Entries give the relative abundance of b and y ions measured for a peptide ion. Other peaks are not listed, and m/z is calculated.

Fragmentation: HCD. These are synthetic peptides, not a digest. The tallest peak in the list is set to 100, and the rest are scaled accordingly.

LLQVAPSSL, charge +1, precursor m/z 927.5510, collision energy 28
219.134 3 y2
227.175 6 b2
306.166 3 y3
355.234 51 b3
403.219 100 y4
454.302 30 b4
474.256 44 y5
525.340 48 b5
573.324 4 y6
622.392 3 b6
701.383 3 y7
709.424 1 b7
796.456 3 b8

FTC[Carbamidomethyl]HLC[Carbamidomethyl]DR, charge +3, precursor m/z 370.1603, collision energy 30
175.119 34 y1
249.123 2 b2
290.146 5 y2
350.663 94 y5 2+
430.679 49 y6 2+
450.177 59 y3
481.203 31 y7 2+
563.261 100 y4
700.320 74 y5
860.350 5 y6

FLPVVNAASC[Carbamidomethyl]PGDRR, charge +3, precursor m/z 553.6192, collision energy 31
166.114 3 y2 2+
261.160 8 b2
331.220 12 y2
424.196 1 y7 2+
459.714 4 y8 2+
495.233 6 y9 2+
552.254 17 y10 2+
600.321 1 y5
601.788 57 y11 2+
651.323 18 y12 2+
699.849 100 y13 2+
756.391 1 y14 2+

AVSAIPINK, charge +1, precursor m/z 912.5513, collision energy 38
147.113 9 y1
171.113 43 b2
258.145 40 b3
261.156 100 y2
329.182 26 b4
374.240 18 y3
442.266 3 b5
471.293 68 y4
584.377 3 y5

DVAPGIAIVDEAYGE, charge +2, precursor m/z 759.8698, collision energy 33
148.060 51 y1
205.082 93 y2
215.103 100 b2
286.140 28 b3
368.145 44 y3
383.193 9 b4
439.182 7 y4
440.214 9 b5
553.298 22 b6
568.225 3 y5
624.335 25 b7
737.419 23 b8
782.320 4 y7
836.488 7 b9
951.515 3 b10
1080.557 6 b11
1151.594 8 b12
1233.600 9 y12

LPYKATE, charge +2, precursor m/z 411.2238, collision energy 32
148.060 19 y1
211.144 5 b2
249.108 8 y2
320.145 4 y3
354.682 100 y6 2+
448.240 33 y4
573.340 1 b5
611.304 47 y5
708.356 31 y6

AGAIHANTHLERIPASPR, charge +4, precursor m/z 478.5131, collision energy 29
129.066 6 b2
175.119 1 y1
200.103 8 b3
264.150 2 y5 2+
359.204 1 y3
392.560 5 y10 3+
398.743 1 y7 2+
424.558 1 b12 3+
426.242 3 y11 3+
437.220 3 b9 2+
450.246 4 b5
463.264 9 y8 2+
464.257 5 y12 3+
487.936 16 y13 3+
519.806 28 y9 2+
521.283 1 b6
527.294 6 y5
533.622 100 y14 3+
571.317 16 y15 3+
588.336 8 y10 2+
594.996 16 y16 3+
614.003 33 y17 3+
635.326 2 b7
638.860 3 y11 2+
695.881 11 y12 2+
731.400 22 y13 2+
736.374 3 b8
799.929 5 y14 2+

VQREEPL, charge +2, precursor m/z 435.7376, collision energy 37
132.102 10 y1
228.134 15 b2
229.155 99 y2
257.143 4 b4 2+
321.664 4 b5 2+
384.235 22 b3
386.203 4 y6 2+
513.278 30 b4
642.321 100 b5
643.341 56 y5
739.373 5 b6
771.400 36 y6

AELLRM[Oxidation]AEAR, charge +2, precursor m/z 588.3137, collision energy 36
175.119 45 y1
201.087 29 b2
246.156 100 y2
314.171 18 b3
365.699 2 b6 2+
375.199 2 y3
427.255 3 b4
446.236 11 y4
488.274 3 y8 2+
583.356 6 b5
730.392 9 b6
930.471 16 b8